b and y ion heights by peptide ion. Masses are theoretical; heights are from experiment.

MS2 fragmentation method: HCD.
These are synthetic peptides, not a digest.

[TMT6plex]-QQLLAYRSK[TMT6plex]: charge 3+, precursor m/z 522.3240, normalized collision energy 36
310.208 : 5 <y3 2+>, 358.229 : 33 <b1>, 376.276 : 31 <y1>, 391.740 : 7 <y4 2+>,
427.258 : 10 <y5 2+>, 463.308 : 100 <y2>, 483.800 : 7 <y6 2+>, 486.287 : 88 <b2>,
540.342 : 10 <y7 2+>, 551.832 : 27 <b7 2+>, 595.348 : 12 <b8 2+>, 599.371 : 100 <b3>,
712.456 : 62 <b4>, 782.472 : 8 <y4>, 783.493 : 71 <b5>, 853.509 : 16 <y5>,
946.556 : 11 <b6>, 966.593 : 12 <y6>, 1079.677 : 9 <y7>, 1207.736 : 9 <y8>

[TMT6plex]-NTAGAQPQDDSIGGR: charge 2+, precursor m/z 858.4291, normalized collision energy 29
175.119 : 6 <y1>, 232.140 : 2 <y2>, 289.162 : 8 <y3>, 344.213 : 21 <b1>,
402.246 : 5 <y4>, 445.261 : 21 <b2>, 489.278 : 94 <y5>, 516.298 : 28 <b3>,
573.319 : 9 <b4>, 604.305 : 69 <y6>, 644.357 : 26 <b5>, 719.332 : 2 <y7>,
772.415 : 100 <b6>, 944.443 : 65 <y9>, 997.526 : 3 <b8>, 1072.502 : 12 <y10>,
1112.553 : 48 <b9>, 1143.539 : 6 <y11>, 1200.560 : 28 <y12>, 1227.580 : 61 <b10>,
1271.597 : 16 <y13>, 1314.612 : 5 <b11>, 1372.645 : 16 <y14>, 1427.696 : 7 <b12>,
1541.739 : 5 <b14>

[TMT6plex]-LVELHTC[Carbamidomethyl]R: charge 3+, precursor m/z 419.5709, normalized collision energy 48
175.119 : 29 <y1>, 287.132 : 4 <y4 2+>, 335.150 : 11 <y2>, 343.254 : 100 <b1>,
436.197 : 24 <y3>, 442.323 : 42 <b2>, 571.365 : 22 <b3>, 573.256 : 6 <y4>,
684.449 : 1 <b4>, 686.340 : 1 <y5>

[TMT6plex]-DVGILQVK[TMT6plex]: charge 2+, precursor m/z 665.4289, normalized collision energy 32
345.197 : 100 <b1>, 376.276 : 91 <y1>, 444.266 : 53 <b2>, 475.344 : 53 <y2>,
501.287 : 57 <b3>, 603.403 : 61 <y3>, 614.371 : 88 <b4>, 716.487 : 77 <y4>,
727.455 : 58 <b5>, 829.571 : 15 <y5>, 855.514 : 58 <b6>, 886.592 : 58 <y6>,
954.582 : 34 <b7>, 985.661 : 35 <y7>

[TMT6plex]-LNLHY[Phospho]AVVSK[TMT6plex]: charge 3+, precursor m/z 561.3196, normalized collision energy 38
343.254 : 2 <b1>, 354.224 : 55 <b4 2+>, 376.276 : 26 <y1>, 457.297 : 19 <b2>,
463.308 : 55 <y2>, 475.739 : 100 <b5 2+>, 511.257 : 69 <b6 2+>, 556.789 : 5 <y7 2+>,
560.791 : 16 <b7 2+>, 562.376 : 47 <y3>, 570.381 : 52 <b3>, 610.326 : 1 <b8 2+>,
661.445 : 22 <y4>, 707.440 : 9 <b4>, 732.482 : 22 <y5>, 975.511 : 8 <y6>,
1021.507 : 2 <b6>, 1120.575 : 1 <b7>

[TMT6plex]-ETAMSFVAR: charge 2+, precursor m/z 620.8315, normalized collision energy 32
175.119 : 95 <y1>, 246.156 : 7 <y2>, 359.213 : 32 <b1>, 460.260 : 13 <b2>,
492.293 : 6 <y4>, 531.298 : 24 <b3>, 579.325 : 9 <y5>, 662.338 : 32 <b4>,
710.365 : 13 <y6>, 749.370 : 71 <b5>, 781.403 : 20 <y7>, 882.450 : 74 <y8>,
896.439 : 100 <b6>, 995.507 : 55 <b7>, 1066.544 : 46 <b8>

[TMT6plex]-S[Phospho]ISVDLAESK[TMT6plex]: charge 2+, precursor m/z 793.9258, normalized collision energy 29
376.276 : 48 <y1>, 397.169 : 49 <b1>, 463.308 : 71 <y2>, 510.253 : 4 <b2>,
592.350 : 40 <y3>, 597.285 : 4 <b3>, 663.387 : 47 <y4>, 696.353 : 8 <b4>,
776.472 : 100 <y5>, 811.380 : 44 <b5>, 891.498 : 48 <y6>, 924.464 : 11 <b6>,
990.567 : 22 <y7>, 995.501 : 9 <b7>, 1077.599 : 44 <y8>, 1124.544 : 8 <b8>,
1190.683 : 25 <y9>, 1211.576 : 3 <b9>